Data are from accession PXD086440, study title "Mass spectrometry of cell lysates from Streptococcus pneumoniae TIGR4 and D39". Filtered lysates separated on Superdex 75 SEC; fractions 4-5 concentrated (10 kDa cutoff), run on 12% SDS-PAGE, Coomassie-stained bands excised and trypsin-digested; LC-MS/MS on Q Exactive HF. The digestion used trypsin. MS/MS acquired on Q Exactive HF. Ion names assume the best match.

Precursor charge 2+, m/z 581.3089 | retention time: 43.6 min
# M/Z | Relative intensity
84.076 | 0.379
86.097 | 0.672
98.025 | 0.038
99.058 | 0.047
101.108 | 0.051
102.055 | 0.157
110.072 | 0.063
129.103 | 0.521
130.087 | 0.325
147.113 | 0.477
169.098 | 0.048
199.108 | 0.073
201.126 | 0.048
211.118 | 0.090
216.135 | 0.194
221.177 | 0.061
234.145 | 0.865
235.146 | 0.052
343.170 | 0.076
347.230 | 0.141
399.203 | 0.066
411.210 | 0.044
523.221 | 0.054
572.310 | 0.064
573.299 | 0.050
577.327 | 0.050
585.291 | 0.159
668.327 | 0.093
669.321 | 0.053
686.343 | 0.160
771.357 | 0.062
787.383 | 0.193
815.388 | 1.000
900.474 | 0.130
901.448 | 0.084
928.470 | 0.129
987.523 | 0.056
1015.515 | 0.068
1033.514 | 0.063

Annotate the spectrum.
147.113 = y1 +K | 234.145 = y2 +S | 347.230 = y3 +I | 577.327 = y5 +TE | 343.170 = b3 +ARD | 585.291 = b5 +LE | 686.343 = b6 +T | 815.388 = b7 +E | 928.470 = b8 +I | 1015.515 = b9 +S | 129.103 = y1-18 | 130.087 = y1-17 | 216.135 = y2-18 | 211.118 = b2-17 | 668.327 = b6-18 | 669.321 = b6-17 | 900.474 = a8 | 572.310 = precursor-18^2 | 86.097 = imm(L/I) | 101.108 = imm(K) | 102.055 = imm(E) | 235.146 = y2+i

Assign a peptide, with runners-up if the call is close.
ARDLETEISK
ID confidence: 99%

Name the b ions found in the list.
b3, b5, b6, b7, b8 and b9.

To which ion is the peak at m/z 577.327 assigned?
At m/z 577.327 the ion is y5, which denotes the last 5 residues (TEISK), charge 1+.

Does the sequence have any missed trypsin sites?
After R2; 1 in total.

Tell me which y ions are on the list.
y1, y2, y3 and y5.